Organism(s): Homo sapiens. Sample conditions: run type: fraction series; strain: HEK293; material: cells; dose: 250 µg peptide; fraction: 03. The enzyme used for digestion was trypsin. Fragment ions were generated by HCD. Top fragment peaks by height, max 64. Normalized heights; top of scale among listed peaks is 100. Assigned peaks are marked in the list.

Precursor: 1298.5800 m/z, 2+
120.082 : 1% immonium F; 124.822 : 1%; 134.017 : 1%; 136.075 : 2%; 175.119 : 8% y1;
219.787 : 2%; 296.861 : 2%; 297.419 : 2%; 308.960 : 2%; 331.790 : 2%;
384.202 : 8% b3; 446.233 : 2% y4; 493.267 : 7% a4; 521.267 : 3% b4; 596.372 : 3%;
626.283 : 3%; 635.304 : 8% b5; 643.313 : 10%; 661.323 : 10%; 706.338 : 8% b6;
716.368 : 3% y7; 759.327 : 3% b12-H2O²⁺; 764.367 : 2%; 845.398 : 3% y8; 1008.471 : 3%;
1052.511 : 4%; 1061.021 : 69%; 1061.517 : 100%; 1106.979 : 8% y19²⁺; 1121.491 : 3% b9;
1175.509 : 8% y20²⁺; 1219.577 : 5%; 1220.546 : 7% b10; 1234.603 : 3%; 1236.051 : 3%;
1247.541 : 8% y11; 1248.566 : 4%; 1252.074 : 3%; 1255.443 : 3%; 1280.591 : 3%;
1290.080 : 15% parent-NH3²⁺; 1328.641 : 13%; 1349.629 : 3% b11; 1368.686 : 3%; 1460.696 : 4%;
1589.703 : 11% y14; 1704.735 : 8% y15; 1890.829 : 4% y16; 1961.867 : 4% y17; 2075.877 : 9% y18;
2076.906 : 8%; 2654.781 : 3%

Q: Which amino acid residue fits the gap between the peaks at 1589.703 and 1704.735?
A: The gap amounts to 115.032; the matching residue is aspartate (D) at residue mass 115.027.

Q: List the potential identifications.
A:
  VFHHNAWDNVEWSEEQAAAAER (confidence 99%)

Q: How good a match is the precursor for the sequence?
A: Calculated m/z 1298.5836 implies an error of -2.8 ppm.